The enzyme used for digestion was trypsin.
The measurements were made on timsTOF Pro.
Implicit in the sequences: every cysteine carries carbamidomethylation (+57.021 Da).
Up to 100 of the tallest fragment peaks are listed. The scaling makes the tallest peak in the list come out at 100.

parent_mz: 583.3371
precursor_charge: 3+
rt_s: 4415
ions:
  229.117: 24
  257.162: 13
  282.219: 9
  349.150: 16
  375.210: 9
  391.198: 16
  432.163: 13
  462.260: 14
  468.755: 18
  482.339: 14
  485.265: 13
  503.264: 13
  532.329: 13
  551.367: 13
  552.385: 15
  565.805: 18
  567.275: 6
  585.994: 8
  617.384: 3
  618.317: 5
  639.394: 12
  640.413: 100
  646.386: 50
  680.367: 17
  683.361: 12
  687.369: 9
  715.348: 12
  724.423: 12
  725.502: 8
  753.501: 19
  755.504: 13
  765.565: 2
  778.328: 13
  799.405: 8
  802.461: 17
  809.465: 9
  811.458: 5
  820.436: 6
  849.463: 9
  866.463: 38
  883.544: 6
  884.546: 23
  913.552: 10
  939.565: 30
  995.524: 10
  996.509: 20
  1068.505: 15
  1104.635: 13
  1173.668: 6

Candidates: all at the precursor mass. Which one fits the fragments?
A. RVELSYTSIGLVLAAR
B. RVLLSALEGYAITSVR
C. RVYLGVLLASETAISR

Candidate B.

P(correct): 0.99
Matched peaks: y2-NH3 257.16, y4 462.26, b4 482.34, b5-H2O 551.37, b6 640.41, y6 646.39, a7 725.50, b7 753.50, y7 809.47, y8-NH3 849.46, y8 866.46, b9 939.57, y9 995.52, b11 1173.67